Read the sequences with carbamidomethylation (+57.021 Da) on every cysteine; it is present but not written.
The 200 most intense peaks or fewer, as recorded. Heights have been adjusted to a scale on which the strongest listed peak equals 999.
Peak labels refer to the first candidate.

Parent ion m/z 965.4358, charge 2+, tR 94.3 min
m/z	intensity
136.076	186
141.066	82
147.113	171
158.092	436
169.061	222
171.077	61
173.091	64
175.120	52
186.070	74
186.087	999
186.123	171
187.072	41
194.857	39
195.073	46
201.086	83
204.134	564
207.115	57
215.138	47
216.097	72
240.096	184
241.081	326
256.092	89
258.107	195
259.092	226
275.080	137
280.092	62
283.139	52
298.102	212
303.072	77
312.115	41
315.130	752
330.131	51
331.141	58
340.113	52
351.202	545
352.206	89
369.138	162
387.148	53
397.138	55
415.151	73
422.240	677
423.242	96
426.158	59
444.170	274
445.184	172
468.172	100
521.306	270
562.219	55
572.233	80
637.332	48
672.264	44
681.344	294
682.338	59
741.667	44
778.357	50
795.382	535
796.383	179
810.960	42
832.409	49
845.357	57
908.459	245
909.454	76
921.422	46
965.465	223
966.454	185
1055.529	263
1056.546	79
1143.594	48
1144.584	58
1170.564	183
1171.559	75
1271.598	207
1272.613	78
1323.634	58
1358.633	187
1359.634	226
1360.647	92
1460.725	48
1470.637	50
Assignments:
y1+ +K	147.113
y2+ +G	204.134
y3+ +F	351.202
y4+ +A	422.240
y5+ +V	521.306
y6+ +C	681.344
y7+ +N	795.382
y8+ +I	908.459
y9+ +F	1055.529
y10+ +D	1170.564
y11+ +T	1271.598
y12+ +S	1358.633
b2+ +NA	186.087
b3+ +E	315.130
b4+ +E	444.170
b5+ +Q	572.233
y2-H2O+	186.123
y7-NH3+	778.357
b2-NH3+	169.061
b3-NH3+	298.102
b4-H2O+	426.158
a2+	158.092
internal-AE-CO	173.091
internal-AE	201.086
internal-QS	216.097
internal-EQ-H2O	240.096
internal-EE-H2O	241.081
internal-EQ	258.107
internal-EE	259.092
internal-NC	275.080
internal-AEE-H2O	312.115
internal-AEE	330.131
internal-CVA	331.141
internal-EEQ-H2O	369.138
internal-EEQ	387.148
internal-NCVA	445.184
y3+ 13C	352.206
y4+ 13C	423.242
y6+ 13C	682.338
y7+ 13C	796.383
y8+ 13C	909.454
y9+ 13C	1056.546
y10+ 13C	1171.559
y11+ 13C	1272.613
y12+ 13C	1359.634
y12+ 13C2	1360.647
Hits:
#1 NAEEQSTDFINCVAFGK (near certain, 99%)
Calculated monoisotopic mass: 1928.8574 Da | Precursor error: -0.2 ppm | Intensity explained: 82% | Bond coverage: 15 of 16 | Residues the ladder does not order: N1-A2

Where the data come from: Conditions of this sample: organism: human gut metagenome; material: feces. The digest was prepared with trypsin. For these measurements the instrument was Q Exactive HF.